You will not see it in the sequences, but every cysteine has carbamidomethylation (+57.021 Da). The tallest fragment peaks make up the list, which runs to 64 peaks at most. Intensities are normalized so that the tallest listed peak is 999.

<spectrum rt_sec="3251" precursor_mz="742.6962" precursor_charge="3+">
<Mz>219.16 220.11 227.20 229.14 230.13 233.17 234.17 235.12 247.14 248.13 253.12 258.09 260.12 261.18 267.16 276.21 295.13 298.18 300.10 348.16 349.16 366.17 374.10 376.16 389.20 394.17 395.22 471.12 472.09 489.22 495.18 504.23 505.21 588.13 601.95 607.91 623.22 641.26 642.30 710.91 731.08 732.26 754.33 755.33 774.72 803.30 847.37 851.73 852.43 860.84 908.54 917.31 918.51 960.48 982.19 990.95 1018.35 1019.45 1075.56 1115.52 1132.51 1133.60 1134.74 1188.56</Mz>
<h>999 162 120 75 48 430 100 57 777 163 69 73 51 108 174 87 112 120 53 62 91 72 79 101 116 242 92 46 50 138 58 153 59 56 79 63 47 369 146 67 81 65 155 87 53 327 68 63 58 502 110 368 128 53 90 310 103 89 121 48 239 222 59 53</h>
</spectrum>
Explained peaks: a2 219.16; b2 247.14; y15(2+) 860.84; y5 641.26; y7 or y16(2+) 917.31; y14(2+) 803.30; y17(2+) 990.95; b3 394.17; y9 1132.51; y6 754.33; y4 504.23; y5+i 642.30; b4-H2O or b9-H2O(2+) 489.22; y3 389.20; y8 1018.35; b3-H2O 376.16; b3+i 395.22; y2 276.21; y6+i 755.33; y12(2+) 731.08; b2-H2O 229.14; y2-H2O 258.09; a3 366.17; y4+i 505.21; y9-NH3 1115.52; y5-H2O 623.22
Rank 1: VFFIDGSNDVNTYIHDLEK
P(correct): 0.99
Mods: none | Chemical formula: C101H148N24O33 | Calculated mass: 2225.0641 Da | Explained intensity: 61% | Bonds covered: 12 of 18 | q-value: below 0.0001 | Species: Bacillus subtilis | Measured neutral mass: 2225.067 Da | Order not fixed by the main ion series: V1-F2, G6-S7, N8-V10, T12-Y13, E18-K19

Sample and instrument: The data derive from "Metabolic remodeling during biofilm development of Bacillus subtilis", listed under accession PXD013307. The sample originates from Bacillus subtilis subsp. subtilis NCIB 3610 = ATCC 6051 = DSM 10. Sample conditions: strain: NCIB 3610; material: pellicle biofilm cells; time: 28 h. Digest: trypsin. Spectra were acquired by HCD fragmentation. Fragment tolerance: 0.5 m/z.